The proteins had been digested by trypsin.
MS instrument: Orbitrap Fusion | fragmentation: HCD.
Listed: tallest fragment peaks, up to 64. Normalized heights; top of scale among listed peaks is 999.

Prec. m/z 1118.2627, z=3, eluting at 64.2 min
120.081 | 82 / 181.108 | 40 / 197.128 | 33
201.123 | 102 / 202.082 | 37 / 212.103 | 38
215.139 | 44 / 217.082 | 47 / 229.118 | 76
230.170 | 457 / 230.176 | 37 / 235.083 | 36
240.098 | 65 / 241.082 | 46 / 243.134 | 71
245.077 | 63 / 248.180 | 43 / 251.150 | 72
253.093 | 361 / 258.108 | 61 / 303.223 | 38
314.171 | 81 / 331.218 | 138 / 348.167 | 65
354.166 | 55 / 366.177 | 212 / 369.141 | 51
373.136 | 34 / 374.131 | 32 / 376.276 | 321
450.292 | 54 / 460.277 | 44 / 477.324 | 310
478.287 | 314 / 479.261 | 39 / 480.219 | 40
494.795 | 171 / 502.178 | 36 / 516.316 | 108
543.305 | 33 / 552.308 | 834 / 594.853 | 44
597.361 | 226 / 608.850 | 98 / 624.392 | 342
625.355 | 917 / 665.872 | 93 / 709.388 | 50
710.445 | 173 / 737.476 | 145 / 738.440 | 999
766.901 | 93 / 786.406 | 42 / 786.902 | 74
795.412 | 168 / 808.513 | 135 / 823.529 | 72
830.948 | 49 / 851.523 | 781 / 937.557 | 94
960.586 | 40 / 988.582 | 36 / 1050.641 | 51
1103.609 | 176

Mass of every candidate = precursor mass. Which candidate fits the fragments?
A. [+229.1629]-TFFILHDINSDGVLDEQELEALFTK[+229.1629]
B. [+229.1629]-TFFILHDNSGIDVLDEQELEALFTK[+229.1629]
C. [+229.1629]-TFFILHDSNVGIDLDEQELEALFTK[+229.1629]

A. Matched b and y ions per candidate: 21 for A, 17 for B and 16 for C.

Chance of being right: 0.99
Fragment matches: 376.276 y1 +K[+229.1629] | 477.324 y2 +T | 624.392 y3 +F | 737.476 y4 +L | 808.513 y5 +A | 937.557 y6 +E | 1050.641 y7 +L | 331.218 b1 +[+229.1629]-T | 478.287 b2 +F | 625.355 b3 +F | 738.440 b4 +I | 851.523 b5 +L | 988.582 b6 +H | 494.795 b6++ | 1103.609 b7 +D | 552.308 b7++ | 608.850 b8++ +I | 665.872 b9++ +N | 709.388 b10++ +S | 766.901 b11++ +D | 795.412 b12++ +G | 460.277 b2-H2O | 543.305 b7-H2O++ | 786.406 b12-H2O++ | 786.902 b12-NH3++ | 303.223 a1 | 450.292 a2 | 597.361 a3 | 710.445 a4 | 823.529 a5 | 960.586 a6 | 201.123 internal-DI-CO | 202.082 internal-NS | 215.139 internal-EL-CO | 217.082 internal-DE-CO | 229.118 internal-DI | 240.098 internal-EQ-H2O | 243.134 internal-EL | 245.077 internal-DE | 251.150 internal-LH | 253.093 internal-HD | 258.108 internal-EQ | 314.171 internal-LEA | 366.177 internal-LHD | 373.136 internal-DEQ | 374.131 internal-NSDG | 479.261 internal-ILHD | 480.219 internal-HDIN | 502.178 internal-DEQE | 120.081 imm(F) | 230.170 whole tag